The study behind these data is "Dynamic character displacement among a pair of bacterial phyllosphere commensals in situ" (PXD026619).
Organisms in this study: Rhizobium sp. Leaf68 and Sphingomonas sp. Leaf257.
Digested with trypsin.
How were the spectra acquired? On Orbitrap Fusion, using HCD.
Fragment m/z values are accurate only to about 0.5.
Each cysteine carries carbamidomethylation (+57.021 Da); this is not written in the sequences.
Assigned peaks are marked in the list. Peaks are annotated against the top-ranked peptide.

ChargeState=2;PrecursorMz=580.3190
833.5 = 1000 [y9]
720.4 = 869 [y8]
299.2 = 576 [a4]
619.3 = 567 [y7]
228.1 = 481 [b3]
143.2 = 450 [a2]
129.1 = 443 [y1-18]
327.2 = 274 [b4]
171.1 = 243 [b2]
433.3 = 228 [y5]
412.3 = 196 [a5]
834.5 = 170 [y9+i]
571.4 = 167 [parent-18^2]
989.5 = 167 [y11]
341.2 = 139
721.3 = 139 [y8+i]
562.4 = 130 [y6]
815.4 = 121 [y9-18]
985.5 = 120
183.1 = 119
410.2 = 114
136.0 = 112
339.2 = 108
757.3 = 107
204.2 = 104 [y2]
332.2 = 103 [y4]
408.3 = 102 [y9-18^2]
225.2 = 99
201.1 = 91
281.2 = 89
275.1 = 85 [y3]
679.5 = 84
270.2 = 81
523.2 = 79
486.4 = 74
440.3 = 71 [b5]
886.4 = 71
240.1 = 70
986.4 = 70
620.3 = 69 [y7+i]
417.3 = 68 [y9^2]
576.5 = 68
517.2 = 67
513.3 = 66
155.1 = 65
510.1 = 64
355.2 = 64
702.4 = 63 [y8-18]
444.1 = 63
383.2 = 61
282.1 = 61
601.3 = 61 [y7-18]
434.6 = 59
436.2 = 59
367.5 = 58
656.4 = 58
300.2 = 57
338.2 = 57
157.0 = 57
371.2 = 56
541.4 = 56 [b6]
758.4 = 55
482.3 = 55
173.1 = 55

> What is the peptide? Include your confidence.
GLGVLTGETGAGK (confidence 99%)

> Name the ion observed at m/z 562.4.
Peak m/z 562.4 -> y6: the last 6 residues (ETGAGK), charge 1+.

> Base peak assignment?
m/z 833.5 is assigned as y9, that is, the last 9 residues (LTGETGAGK), charge 1+.

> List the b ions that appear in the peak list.
b2, b3, b4, b5 and b6.

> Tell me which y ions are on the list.
y2, y3, y4, y5, y6, y7, y8, y9 and y11.